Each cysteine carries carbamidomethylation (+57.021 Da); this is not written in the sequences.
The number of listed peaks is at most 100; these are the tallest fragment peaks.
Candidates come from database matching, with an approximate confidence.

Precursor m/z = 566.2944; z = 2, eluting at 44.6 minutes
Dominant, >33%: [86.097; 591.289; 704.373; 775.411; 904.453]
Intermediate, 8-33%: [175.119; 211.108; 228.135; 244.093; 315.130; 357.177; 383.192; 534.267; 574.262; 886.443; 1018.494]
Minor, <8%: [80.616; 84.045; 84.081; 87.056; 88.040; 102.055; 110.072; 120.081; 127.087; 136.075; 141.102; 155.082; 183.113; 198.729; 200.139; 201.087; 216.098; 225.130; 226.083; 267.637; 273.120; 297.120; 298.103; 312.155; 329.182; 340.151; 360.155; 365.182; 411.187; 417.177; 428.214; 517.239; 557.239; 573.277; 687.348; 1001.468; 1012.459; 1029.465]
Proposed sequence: INEAIGPFDR
Certainty: secure, 99%
Mods: none
Molecular formula: C50H78N14O16
Theoretical neutral mass: 1130.5720 Da
Precursor error: +2.0 ppm
Explained intensity: 92%
Backbone bonds with an ion: 7 of 9
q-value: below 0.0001
Peak assignments:
84.045  imm(E-H2O)
86.097  imm(L/I)
87.056  imm(N)
88.040  imm(D)
102.055  imm(E)
120.081  imm(F)
127.087  int(GP-CO)
155.082  int(GP)
175.119  y1
200.139  a2
201.087  int(EA)
211.108  b2-NH3
216.098  int(NE-CO)
226.083  int(NE-H2O)
228.135  b2
244.093  int(NE)
273.120  y2-NH3
297.120  int(NEA-H2O)
315.130  int(NEA)
329.182  a3
340.151  b3-NH3
357.177  b3
360.155  int(PFD)
411.187  b4-NH3
417.177  int(GPFD)
428.214  b4
517.239  y4-NH3
534.267  y4
573.277  y5-H2O
574.262  y5-NH3
591.289  y5
687.348  y6-NH3
704.373  y6
775.411  y7
886.443  y8-H2O
904.453  y8
1001.468  y9-NH3
1018.494  y9

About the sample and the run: Sample conditions: organism: Treponema phagedenis; material: cell pellet. The digestion used trypsin. The measurements were made on Q Exactive.